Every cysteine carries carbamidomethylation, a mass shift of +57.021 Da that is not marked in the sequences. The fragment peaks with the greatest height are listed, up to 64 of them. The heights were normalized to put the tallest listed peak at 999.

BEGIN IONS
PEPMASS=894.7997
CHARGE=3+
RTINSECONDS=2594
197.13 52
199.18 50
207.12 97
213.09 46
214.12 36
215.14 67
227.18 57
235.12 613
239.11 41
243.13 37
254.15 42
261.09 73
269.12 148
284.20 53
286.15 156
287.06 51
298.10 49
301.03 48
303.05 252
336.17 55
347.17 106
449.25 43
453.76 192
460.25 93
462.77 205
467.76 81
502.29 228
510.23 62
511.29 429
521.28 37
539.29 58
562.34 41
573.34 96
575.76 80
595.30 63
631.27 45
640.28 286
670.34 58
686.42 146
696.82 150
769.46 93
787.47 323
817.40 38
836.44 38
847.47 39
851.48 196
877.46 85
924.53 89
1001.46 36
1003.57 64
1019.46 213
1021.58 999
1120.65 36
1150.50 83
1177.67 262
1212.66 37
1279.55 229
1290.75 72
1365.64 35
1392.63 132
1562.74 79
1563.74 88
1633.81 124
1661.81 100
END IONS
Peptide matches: {"ERPGVMFSDMELIGVPHTIIIGDR": "99%"}
PTMs: none | Molecular formula: C118H192N32O35S2 | Calculated monoisotopic mass: 2681.3669 Da | Mass error: +3.9 ppm | Backbone bonds with an ion: 17 of 23 | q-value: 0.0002 | Neutral mass: 2681.377 Da | Residues whose order the peaks leave open: E1-R2, P3-V5, S8-D9, G22-R24
Ion assignments:
* 347.17 = y3+ +GDR
* 460.25 = y4+ +I
* 573.34 = y5+ +I
* 686.42 = y6+ +I
* 787.47 = y7+ +T
* 924.53 = y8+ +H
* 462.77 = y8++
* 1021.58 = y9+ +P
* 511.29 = y9++
* 1120.65 = y10+ +V
* 1177.67 = y11+ +G
* 1290.75 = y12+ +I
* 286.15 = b2+ +ER
* 539.29 = b5+ +PGV
* 670.34 = b6+ +M
* 817.40 = b7+ +F
* 1019.46 = b9+ +SD
* 510.23 = b9++
* 1150.50 = b10+ +M
* 575.76 = b10++
* 1279.55 = b11+ +E
* 640.28 = b11++
* 1392.63 = b12+ +L
* 696.82 = b12++
* 1562.74 = b14+ +IG
* 1661.81 = b15+ +V
* 769.46 = y7-H2O+
* 453.76 = y8-H2O++
* 1003.57 = y9-H2O+
* 502.29 = y9-H2O++
* 269.12 = b2-NH3+
* 521.28 = b5-H2O+
* 1001.46 = b9-H2O+
* 631.27 = b11-H2O++
* 1633.81 = a15+
* 197.13 = internal VP
* 199.18 = internal LI-CO
* 207.12 = internal PH-CO
* 215.14 = internal TI
* 227.18 = internal LI
* 235.12 = internal PH
* 239.11 = internal HT
* 243.13 = internal EL
* 254.15 = internal PGV
* 261.09 = internal ME
* 284.20 = internal LIG
* 336.17 = internal PHT
* 449.25 = internal PHTI
* 562.34 = internal PHTII
* 1563.74 = b14+ M+1

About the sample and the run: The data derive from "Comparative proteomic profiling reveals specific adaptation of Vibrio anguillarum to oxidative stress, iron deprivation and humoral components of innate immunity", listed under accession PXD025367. The sample is from Vibrio anguillarum. The proteins had been digested by trypsin. Acquisition: HCD on Q Exactive.